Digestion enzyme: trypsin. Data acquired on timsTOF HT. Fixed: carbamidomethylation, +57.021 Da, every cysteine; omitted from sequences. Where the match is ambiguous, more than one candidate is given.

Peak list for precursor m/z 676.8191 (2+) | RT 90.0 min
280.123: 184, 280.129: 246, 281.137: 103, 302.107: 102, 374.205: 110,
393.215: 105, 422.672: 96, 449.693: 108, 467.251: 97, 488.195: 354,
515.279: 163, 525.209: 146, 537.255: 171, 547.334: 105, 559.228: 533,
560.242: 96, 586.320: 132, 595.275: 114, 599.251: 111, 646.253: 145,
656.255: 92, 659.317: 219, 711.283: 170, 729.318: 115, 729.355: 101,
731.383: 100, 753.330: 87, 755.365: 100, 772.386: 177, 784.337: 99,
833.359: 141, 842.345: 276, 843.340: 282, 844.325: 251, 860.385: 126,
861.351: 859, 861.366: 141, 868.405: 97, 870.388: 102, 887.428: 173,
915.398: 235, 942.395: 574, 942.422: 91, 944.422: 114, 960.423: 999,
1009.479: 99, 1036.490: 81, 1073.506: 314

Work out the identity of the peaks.
280.129  y2 +FN
393.215  y3 +I
488.195  b3 +WDW
559.228  b4 +A
646.253  b5 +S
861.351  b7 +TN
960.423  b8 +V
1073.506  b9 +I
843.340  b7-H2O
844.325  b7-NH3
942.422  b8-H2O
833.359  a7

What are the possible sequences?
WDWASTNVIFN (0.98)